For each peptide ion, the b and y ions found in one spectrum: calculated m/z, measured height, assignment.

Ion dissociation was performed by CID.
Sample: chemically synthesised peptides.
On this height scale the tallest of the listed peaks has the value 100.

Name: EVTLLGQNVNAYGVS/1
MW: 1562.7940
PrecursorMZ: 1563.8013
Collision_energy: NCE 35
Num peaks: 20
496.2402 1 y5
556.3341 1 b5
610.2831 2 y6
613.3555 1 b6
709.3515 3 y7
741.4141 2 b7
823.3945 3 y8
855.4570 3 b8
951.4531 1 y9
954.5255 16 b9
1008.4745 9 y10
1068.5684 6 b10
1121.5586 44 y11
1139.6055 27 b11
1234.6426 4 y12
1302.6688 43 b12
1335.6903 5 y13
1359.6903 12 b13
1434.7587 1 y14
1458.7587 100 b14

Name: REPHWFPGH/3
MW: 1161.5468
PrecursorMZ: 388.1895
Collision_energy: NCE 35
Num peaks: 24
143.5791 1 b2 2+
156.0768 27 y1
192.1055 1 b3 2+
213.0982 5 y2
229.1133 1 y4 2+
260.6350 30 b4 2+
286.1510 100 b2
310.1510 47 y3
322.1530 18 y5 2+
353.6746 46 b5 2+
383.2037 1 b3
427.2088 38 b6 2+
439.2088 89 y7 2+
457.2194 37 y4
475.7352 4 b7 2+
504.2459 56 b8 2+
520.2626 65 b4
643.2987 27 y5
706.3420 4 b5
780.3576 1 y6
853.4104 4 b6
877.4104 1 y7
950.4631 1 b7
1006.4530 1 y8

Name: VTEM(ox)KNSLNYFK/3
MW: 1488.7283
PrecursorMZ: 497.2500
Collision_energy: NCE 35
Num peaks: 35
147.1128 1 y1
147.5943 1 y2 2+
201.1234 15 b2
229.1259 1 y3 2+
286.1474 1 y4 2+
294.1812 2 y2
303.1518 1 b5 2+
330.1660 1 b3
342.6894 2 y5 2+
360.1733 2 b6 2+
386.2054 3 y6 2+
403.6893 5 b7 2+
443.2269 3 y7 2+
457.2445 4 y3
460.2313 9 b8 2+
477.2014 3 b4
507.2744 3 y8 2+
517.2527 2 b9 2+
571.2875 33 y4
580.7921 13 y9 2+
598.7844 1 b10 2+
605.2963 4 b5
645.3134 72 y10 2+
672.3187 2 b11 2+
684.3715 7 y5
695.8372 100 y11 2+
719.3392 2 b6
771.4036 5 y6
806.3713 3 b7
885.4465 2 y7
919.4553 1 b8
1013.5414 1 y8
1033.4983 1 b9
1160.5769 1 y9
1196.5616 1 b10

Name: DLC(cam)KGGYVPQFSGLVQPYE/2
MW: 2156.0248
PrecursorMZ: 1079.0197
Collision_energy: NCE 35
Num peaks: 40
311.1237 1 y2
389.1489 1 b3
408.1765 17 y3
517.2439 1 b4
536.2351 7 y4
574.2654 1 b5
631.2868 2 b6
633.3028 1 b11 2+
635.3035 1 y5
705.3295 1 b13 2+
748.3876 1 y6
761.8716 1 b14 2+
794.3502 9 b7
805.4091 2 y7
811.4058 1 b15 2+
875.4351 7 b16 2+
884.9489 1 y16 2+
892.4411 6 y8
893.4186 75 b8
923.9614 1 b17 2+
964.9642 3 y17 2+
990.4713 1 b9
1005.4931 7 b18 2+
1021.5062 1 y18 2+
1039.5095 3 y9
1118.5299 5 b10
1167.5681 1 y10
1264.6208 100 y11
1265.5983 73 b11
1352.6304 4 b12
1363.6892 11 y12
1409.6519 1 b13
1522.7358 4 b14
1526.7526 1 y13
1583.7740 1 y14
1621.8043 15 b15
1640.7955 1 y15
1749.8629 25 b16
1768.8905 1 y16
1928.9211 1 y17

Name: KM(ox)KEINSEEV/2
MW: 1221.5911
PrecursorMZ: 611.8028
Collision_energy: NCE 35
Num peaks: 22
247.1288 5 y2
276.1376 5 b2
376.1714 1 y3
380.7047 2 b6 2+
404.2326 5 b3
424.2207 1 b7 2+
463.2035 5 y4
474.2376 2 y8 2+
488.7420 22 b8 2+
533.2752 6 b4
547.7554 2 y9 2+
553.2634 100 b9 2+
577.2464 8 y5
646.3593 20 b5
690.3304 5 y6
760.4022 19 b6
819.3730 2 y7
847.4342 9 b7
947.4680 9 y8
976.4768 24 b8
1094.5034 19 y9
1105.5194 2 b9

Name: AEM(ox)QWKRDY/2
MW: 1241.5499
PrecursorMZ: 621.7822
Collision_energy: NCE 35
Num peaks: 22
182.0812 1 y1
201.0870 5 b2
291.1557 1 y4 2+
297.1081 2 y2
348.1224 5 b3
384.1954 1 y5 2+
448.2247 1 y6 2+
453.2092 47 y3
473.7318 17 b7 2+
476.1810 8 b4
521.7424 100 y7 2+
531.2453 70 b8 2+
581.3042 58 y4
586.2637 11 y8 2+
662.2603 13 b5
767.3835 28 y5
790.3552 1 b6
895.4421 13 y6
946.4564 1 b7
1042.4774 4 y7
1061.4833 1 b8
1171.5200 1 y8